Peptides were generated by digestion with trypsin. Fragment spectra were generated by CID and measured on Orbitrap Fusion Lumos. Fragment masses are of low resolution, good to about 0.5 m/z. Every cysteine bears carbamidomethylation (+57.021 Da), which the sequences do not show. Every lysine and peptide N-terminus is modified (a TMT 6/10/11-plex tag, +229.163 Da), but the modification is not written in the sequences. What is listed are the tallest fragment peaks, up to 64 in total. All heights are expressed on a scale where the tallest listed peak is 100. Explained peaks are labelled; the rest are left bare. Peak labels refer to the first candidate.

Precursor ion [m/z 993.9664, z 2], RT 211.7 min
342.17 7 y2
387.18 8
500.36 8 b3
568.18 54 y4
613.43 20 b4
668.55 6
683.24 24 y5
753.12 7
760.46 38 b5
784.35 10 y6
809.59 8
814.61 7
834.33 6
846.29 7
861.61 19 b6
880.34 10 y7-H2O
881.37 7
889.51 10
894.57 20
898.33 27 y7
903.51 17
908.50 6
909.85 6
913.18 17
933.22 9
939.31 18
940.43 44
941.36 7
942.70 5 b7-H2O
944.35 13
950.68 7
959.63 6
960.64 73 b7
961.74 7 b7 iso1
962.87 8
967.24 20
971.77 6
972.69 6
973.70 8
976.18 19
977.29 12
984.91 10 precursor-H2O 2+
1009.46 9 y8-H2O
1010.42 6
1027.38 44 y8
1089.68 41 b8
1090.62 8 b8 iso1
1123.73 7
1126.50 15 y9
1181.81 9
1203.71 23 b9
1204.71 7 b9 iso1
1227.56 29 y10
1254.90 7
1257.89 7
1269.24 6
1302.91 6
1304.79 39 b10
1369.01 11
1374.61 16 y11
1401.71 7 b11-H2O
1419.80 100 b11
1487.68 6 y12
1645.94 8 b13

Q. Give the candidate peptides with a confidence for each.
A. GNVLFTVENTDPECY
Reliability: 99%

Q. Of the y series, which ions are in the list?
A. y2, y4, y5, y6, y7, y8, y9, y10, y11 and y12.

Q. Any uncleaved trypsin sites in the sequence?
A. No missed sites.